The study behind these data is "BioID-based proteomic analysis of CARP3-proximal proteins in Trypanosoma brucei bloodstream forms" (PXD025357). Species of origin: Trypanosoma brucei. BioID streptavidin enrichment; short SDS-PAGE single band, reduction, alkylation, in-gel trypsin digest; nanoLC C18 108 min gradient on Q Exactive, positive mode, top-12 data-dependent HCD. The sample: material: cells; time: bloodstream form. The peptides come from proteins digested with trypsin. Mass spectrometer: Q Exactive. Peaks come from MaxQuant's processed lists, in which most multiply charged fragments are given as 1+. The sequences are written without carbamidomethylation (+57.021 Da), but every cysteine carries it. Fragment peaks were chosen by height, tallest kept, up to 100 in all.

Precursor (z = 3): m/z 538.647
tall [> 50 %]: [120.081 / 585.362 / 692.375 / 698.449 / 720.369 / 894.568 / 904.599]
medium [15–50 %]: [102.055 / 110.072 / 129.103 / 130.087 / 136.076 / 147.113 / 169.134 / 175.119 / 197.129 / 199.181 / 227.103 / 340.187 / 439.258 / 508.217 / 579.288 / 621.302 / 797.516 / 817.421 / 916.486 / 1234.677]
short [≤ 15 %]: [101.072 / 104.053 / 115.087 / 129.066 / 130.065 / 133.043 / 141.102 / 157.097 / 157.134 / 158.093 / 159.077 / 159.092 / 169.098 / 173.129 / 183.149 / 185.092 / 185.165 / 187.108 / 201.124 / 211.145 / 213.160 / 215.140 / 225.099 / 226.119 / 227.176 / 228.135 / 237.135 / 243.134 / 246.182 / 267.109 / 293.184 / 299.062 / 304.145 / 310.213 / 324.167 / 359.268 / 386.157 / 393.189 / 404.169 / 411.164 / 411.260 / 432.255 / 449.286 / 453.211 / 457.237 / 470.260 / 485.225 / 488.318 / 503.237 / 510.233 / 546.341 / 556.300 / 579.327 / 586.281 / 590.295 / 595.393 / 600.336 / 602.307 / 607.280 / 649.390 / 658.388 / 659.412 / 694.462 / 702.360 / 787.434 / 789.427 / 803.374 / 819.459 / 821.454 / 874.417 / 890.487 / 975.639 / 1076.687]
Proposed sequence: VSHEGPLPVLPELVK (near certain, 99%)
Mods: none; Monoisotopic mass: 1612.9188 Da; Precursor neutral mass: 1612.919 Da
Marked peaks:
* 102.055 = imm(E)
* 110.072 = imm(H)
* 129.103 = y1-H2O
* 130.087 = y1-NH3
* 147.113 = y1
* 169.098 = b2-H2O
* 187.108 = b2
* 246.182 = y2
* 293.184 = y5²⁺
* 304.145 = b6²⁺
* 310.213 = internal-LPV
* 324.167 = b3
* 340.187 = internal-LPE
* 359.268 = y3
* 411.164 = internal-SHEG
* 439.258 = internal-VLPE
* 453.211 = b4
* 510.233 = b5
* 579.288 = a6
* 585.362 = y5
* 607.280 = b6
* 649.390 = internal-PVLPEL
* 692.375 = a7
* 698.449 = y6
* 702.360 = b7-H2O
* 720.369 = b7
* 789.427 = a8
* 797.516 = y7
* 817.421 = b8
* 894.568 = y8
* 916.486 = b9